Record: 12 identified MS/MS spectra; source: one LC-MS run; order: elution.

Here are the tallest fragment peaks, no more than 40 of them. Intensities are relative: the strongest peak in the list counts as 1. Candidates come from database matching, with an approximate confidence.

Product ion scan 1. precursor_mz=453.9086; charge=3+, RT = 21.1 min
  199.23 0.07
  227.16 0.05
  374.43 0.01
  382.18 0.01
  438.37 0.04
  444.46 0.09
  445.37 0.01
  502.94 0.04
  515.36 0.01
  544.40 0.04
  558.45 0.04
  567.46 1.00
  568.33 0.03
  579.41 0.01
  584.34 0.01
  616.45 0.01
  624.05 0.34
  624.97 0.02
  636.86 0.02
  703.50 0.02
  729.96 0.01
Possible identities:
- ILEESRQEVEK (fairly confident)
Modified residues: none
Backbone bonds with an ion: 4 of 10
Residues whose order the peaks leave open: S5-K11
What each peak is:
y9 2+	567.46
y10 2+	624.05
a2	199.23
b2	227.16
y8 2+	502.94
y9-H2O 2+	558.45
y7 2+	438.37

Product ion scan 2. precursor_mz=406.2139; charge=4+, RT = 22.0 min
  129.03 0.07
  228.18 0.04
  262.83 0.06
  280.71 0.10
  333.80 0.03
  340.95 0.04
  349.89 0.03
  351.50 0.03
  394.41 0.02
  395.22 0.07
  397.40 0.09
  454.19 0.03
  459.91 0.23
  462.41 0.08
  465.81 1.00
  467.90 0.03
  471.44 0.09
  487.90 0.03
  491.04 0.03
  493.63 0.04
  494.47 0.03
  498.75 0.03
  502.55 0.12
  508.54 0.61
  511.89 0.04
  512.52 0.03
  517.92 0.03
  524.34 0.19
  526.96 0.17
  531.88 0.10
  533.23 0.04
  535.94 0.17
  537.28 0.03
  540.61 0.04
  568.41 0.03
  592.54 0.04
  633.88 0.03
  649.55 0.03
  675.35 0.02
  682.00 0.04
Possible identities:
- VKPNIEEHDYHIK (confident)
Modified residues: none
Backbone bonds with an ion: 9 of 12
Residues whose order the peaks leave open: N4-I5, E7-H8, I12-K13
What each peak is:
y11 3+	465.81
y12 3+	508.54
a5	524.34
y8 2+	535.94
y8-H2O 2+	526.96
y4 2+	280.71
b9 2+	531.88
y7 2+	471.44
y3	397.40
b11 2+	682.00
b2	228.18
y10 2+	649.55
y5	675.35

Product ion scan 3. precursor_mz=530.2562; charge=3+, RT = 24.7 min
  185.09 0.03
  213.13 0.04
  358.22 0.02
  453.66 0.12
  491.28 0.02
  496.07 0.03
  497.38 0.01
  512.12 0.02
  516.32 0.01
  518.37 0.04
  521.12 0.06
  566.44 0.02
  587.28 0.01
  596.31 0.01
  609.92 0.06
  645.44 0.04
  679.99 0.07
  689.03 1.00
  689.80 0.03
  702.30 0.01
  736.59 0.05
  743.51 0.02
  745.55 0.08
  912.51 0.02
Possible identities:
- VLSASYKDEYGNDK (fairly confident)
Modified residues: none
Backbone bonds with an ion: 5 of 13
Residues whose order the peaks leave open: S5-E9, Y10-K14
What each peak is:
y12 2+	689.03
y12-H2O 3+	453.66
y13 2+	745.55
y12-H2O 2+	679.99
y10 2+	609.92
y11 2+	645.44
b2	213.13
a2	185.09
y5	596.31

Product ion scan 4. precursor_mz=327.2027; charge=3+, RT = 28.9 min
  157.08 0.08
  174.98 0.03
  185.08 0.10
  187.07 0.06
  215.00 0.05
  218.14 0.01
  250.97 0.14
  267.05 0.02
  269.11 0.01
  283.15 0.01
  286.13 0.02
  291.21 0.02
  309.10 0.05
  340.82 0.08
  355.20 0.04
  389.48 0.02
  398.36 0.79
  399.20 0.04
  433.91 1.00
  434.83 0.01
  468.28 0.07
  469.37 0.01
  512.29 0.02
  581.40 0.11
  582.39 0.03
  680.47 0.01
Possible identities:
- IADVLIHAK (confident)
Modified residues: none
Backbone bonds with an ion: 7 of 8
Residues whose order the peaks leave open: A8-K9
What each peak is:
y8 2+	433.91
y7 2+	398.36
y5	581.40
b2	185.08
y6 2+	340.82
a2 or y4 3+	157.08
y4	468.28
y3	355.20
y5 M+1	582.39
y5 2+	291.21
b5	512.29
y6	680.47
y2	218.14
y4 M+1	469.37

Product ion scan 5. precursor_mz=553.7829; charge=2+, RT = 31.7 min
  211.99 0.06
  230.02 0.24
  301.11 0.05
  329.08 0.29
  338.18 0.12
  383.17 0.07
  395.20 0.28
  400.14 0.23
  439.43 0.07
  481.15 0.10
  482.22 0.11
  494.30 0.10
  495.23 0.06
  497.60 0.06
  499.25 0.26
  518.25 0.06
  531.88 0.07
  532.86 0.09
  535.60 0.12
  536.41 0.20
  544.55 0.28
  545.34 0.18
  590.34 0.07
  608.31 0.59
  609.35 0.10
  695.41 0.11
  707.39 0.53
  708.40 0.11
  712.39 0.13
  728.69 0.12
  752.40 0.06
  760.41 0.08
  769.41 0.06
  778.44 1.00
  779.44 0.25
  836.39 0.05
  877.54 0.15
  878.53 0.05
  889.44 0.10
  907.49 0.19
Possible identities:
- DNVAVNVGYR (confident)
Modified residues: none
Backbone bonds with an ion: 7 of 9
Residues whose order the peaks leave open: D1-N2, Y9-R10
What each peak is:
y7	778.44
y5	608.31
y6	707.39
b3	329.08
y3	395.20
b5	499.25
y7 M+1	779.44
b2	230.02
b4	400.14
y8	877.54
b7	712.39
y2	338.18
b5-NH3	482.22
y6 M+1	708.40
b7-NH3	695.41
y5 M+1	609.35
y4	494.30
b5-H2O	481.15
y7-H2O	760.41
b4-NH3	383.17
y5-H2O	590.34
y8 2+	439.43
b8	769.41
b2-H2O	211.99
b8-NH3	752.40
a3	301.11
y8 M+1	878.53

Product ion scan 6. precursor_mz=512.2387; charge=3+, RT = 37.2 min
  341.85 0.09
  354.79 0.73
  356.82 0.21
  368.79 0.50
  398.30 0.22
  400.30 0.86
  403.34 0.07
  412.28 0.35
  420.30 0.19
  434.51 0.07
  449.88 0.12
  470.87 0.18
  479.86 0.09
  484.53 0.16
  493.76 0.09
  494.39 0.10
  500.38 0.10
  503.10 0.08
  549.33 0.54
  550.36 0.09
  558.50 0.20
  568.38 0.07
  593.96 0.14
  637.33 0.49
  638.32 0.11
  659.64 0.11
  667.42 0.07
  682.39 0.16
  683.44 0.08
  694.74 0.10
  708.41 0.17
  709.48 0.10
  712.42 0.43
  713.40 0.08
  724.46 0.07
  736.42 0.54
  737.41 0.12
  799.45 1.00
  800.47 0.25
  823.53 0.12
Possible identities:
- YRADMVSYEAMAK (confident)
Modified residues: none
Backbone bonds with an ion: 8 of 12
Residues whose order the peaks leave open: Y1-M5
What each peak is:
y7	799.45
y7 2+	400.30
b6	736.42
y5	549.33
b6 2+	368.79
b5	637.33
y6	712.42
b7 2+	412.28
y7 M+1	800.47
y6 2+	356.82
b9 2+	558.50
y4	420.30
b10 2+	593.96
b7	823.53
y8 2+	449.88
b6 M+1	737.41
b11 2+	659.64
b5 M+1	638.32
b12 2+	694.74
y5 M+1	550.36
b8 2+	493.76
y6 M+1	713.40

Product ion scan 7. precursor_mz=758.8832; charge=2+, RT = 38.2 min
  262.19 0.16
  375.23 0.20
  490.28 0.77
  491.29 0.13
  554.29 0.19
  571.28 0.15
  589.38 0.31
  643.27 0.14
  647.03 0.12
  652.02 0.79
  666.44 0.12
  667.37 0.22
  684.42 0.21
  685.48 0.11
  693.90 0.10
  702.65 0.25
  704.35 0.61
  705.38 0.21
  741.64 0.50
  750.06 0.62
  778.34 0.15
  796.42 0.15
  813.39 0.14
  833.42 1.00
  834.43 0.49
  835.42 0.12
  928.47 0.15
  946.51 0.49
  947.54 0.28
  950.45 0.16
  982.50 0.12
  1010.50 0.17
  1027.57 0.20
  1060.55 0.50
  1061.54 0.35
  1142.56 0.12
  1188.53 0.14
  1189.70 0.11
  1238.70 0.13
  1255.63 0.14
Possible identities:
- LTNQNLEDVDISR (confident)
Modified residues: none
Backbone bonds with an ion: 11 of 12
Residues whose order the peaks leave open: S12-R13
What each peak is:
y7	833.42
y11 2+	652.02
y4	490.28
precursor-H2O 2+	750.06
y6	704.35
y9	1060.55
y8	946.51
y7 M+1	834.43
y9 M+1	1061.54
y5	589.38
y8 M+1	947.54
y12 2+	702.65
b6-NH3	667.37
y6 M+1	705.38
b6	684.42
b9	1027.57
y3	375.23
b5-NH3	554.29
b9-NH3	1010.50
y2	262.19
b7-NH3	796.42
b5	571.28
b8	928.47
b7	813.39
y10	1188.53
b11	1255.63
y4 M+1	491.29
b11-NH3	1238.70
b10	1142.56
b6-H2O	666.44
y10 M+1	1189.70
b6 M+1	685.48

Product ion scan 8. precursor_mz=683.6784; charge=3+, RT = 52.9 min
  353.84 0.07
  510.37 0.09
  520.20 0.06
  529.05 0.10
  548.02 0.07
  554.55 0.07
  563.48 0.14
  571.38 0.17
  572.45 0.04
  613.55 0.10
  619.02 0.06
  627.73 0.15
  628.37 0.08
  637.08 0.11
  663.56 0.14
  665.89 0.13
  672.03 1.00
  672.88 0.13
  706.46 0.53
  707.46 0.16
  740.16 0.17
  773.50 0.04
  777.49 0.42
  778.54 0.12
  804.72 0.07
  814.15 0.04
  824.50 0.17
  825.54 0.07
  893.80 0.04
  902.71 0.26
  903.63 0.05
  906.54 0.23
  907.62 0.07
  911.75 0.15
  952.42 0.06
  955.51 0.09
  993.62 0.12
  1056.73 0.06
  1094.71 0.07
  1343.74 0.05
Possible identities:
- VQTLEGPVMTSEAPVSFEK (confident)
Modified residues: none
Backbone bonds with an ion: 12 of 18
Residues whose order the peaks leave open: V1-Q2, T3-L4, P7-V8, P14-V15, F17-K19
What each peak is:
b13 2+	672.03
y6	706.46
y7	777.49
y17-H2O 2+	902.71
y8	906.54
b5	571.38
b8	824.50
y14 2+	740.16
y17 2+	911.75
b11-H2O 2+	563.48
y9	993.62
y7 M+1	778.54
b12 2+	637.08
y11 2+	613.55
b10 2+	529.05
b9	955.51
y4	510.37
b6	628.37
y8 M+1	907.62
y15 2+	804.72
y10 2+	548.02
b8 M+1	825.54
y6 2+	353.84
y10	1094.71
b10	1056.73
b13	1343.74
b16 2+	814.15

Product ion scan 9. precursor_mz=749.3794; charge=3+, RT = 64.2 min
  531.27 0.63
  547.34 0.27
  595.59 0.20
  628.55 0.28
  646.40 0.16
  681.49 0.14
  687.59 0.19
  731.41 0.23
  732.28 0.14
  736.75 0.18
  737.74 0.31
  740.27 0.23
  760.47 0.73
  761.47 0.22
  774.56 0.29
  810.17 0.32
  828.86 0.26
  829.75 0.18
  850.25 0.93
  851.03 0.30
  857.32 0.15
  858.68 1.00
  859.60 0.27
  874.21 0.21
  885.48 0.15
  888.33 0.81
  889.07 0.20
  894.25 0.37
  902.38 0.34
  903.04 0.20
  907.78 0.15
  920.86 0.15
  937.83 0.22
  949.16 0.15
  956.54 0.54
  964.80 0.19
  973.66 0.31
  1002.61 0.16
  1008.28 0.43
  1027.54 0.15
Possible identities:
- IGFAAAPMENVTANVNVDLSGR (confident)
Modified residues: none
Backbone bonds with an ion: 11 of 21
Residues whose order the peaks leave open: I1-A5, M8-E9, V11-A13, N14-V15, D18-L19, G21-R22
What each peak is:
y16 2+	858.68
b9	888.33
y7	760.47
b6	531.27
b20 2+	1008.28
y17 2+	894.25
y15 2+	810.17
y9	973.66
y5	547.34
y7 M+1	761.47
b19 2+	964.80
b10	1002.61
y6	646.40
y10-NH3 or b21-H2O 2+	1027.54

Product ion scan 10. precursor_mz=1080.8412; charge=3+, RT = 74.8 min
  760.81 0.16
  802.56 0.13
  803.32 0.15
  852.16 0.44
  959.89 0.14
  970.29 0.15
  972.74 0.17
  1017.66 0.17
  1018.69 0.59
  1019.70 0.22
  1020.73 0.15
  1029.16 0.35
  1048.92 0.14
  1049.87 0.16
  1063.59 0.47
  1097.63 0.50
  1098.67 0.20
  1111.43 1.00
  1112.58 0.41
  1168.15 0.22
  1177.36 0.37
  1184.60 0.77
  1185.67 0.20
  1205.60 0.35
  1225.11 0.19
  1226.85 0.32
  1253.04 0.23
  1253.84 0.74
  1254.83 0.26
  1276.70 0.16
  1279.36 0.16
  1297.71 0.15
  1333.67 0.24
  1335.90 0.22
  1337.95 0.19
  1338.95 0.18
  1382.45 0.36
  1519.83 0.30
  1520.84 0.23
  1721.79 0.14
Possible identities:
- STATTLDVVEGMQFDQGYLSPYFVTDAER (fairly confident)
Modified residues: none
Backbone bonds with an ion: 7 of 28
Residues whose order the peaks leave open: S1-V8, G11-M12, Q13-Y18, P21-R29
What each peak is:
y10	1184.60
y17 2+	1018.69
y9	1097.63
b20-H2O 2+	1063.59
y20 2+	1177.36
b19 2+	1029.16
b12	1205.60
y21 2+	1226.85
b13 or y23 2+	1333.67
y20-H2O 2+	1168.15
y10 M+1	1185.67
y9 M+1	1098.67
b10	1017.66
b18 2+	972.74
y11	1297.71

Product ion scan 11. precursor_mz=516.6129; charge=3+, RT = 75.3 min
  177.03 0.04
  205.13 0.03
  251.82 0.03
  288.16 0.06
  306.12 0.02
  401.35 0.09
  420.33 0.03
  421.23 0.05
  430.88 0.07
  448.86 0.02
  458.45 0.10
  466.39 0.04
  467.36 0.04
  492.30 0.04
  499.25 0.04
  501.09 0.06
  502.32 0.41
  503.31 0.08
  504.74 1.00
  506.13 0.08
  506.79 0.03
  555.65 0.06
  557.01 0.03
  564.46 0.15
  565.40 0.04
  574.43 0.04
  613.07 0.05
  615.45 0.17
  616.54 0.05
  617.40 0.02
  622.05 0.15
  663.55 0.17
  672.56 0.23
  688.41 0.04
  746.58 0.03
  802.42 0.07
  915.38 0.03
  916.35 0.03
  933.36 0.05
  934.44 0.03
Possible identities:
- GFTDPVANMLTLIR (confident)
Modified residues: none
Backbone bonds with an ion: 9 of 13
Residues whose order the peaks leave open: G1-F2, P5-V6, L12-R14
What each peak is:
y4	502.32
y12 2+	672.56
y12-H2O 2+	663.55
y5	615.45
y10 2+	564.46
y11 2+ or b12-H2O 2+	622.05
b9-H2O 2+	458.45
y3	401.35
y4 M+1	503.31
y7 2+	430.88
b8	802.42
b9	933.36
b4	421.23
y5 M+1	616.54
b11 2+	574.43
a2	177.03
y8 2+	466.39
b7	688.41
b2	205.13
b9 M+1	934.44
b9-H2O	915.38
y4 2+	251.82
y6	746.58
b3	306.12

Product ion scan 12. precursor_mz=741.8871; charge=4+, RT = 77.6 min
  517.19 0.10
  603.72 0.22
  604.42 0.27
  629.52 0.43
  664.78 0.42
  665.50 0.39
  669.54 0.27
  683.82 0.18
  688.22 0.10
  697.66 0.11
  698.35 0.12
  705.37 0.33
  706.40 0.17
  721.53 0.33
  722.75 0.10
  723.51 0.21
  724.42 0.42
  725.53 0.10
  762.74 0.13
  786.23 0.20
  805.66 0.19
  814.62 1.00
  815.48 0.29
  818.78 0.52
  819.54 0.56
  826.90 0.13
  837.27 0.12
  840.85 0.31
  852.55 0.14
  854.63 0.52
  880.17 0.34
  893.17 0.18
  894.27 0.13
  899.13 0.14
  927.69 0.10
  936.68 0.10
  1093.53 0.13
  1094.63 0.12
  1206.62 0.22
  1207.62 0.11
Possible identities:
- IFSSTDLESLLMGELAPLASAITSDINR (fairly confident)
Modified residues: none
Backbone bonds with an ion: 10 of 27
Residues whose order the peaks leave open: I1-L10, P17-I22, D25-R28
What each peak is:
y16 2+	814.62
b16 2+	854.63
b15 2+ or y7	818.78
y12 2+	629.52
y13 2+	664.78
y17 2+	880.17
y6	705.37
y14 2+	721.53
y5	604.42
b11	1206.62
y15 2+	786.23
y16-H2O 2+	805.66
y6 M+1	706.40
b10	1093.53
b14 2+	762.74
b11 M+1	1207.62
y4	517.19
y18 2+	936.68
y18-H2O 2+	927.69

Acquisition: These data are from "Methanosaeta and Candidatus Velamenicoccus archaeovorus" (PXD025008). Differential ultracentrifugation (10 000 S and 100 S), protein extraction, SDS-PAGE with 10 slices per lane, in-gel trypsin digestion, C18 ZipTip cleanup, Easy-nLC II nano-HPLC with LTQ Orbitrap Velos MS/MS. The digestion used trypsin. Which instrument and fragmentation? LTQ Orbitrap Velos and CID. The fragment scans are low resolution (about ±0.5 m/z).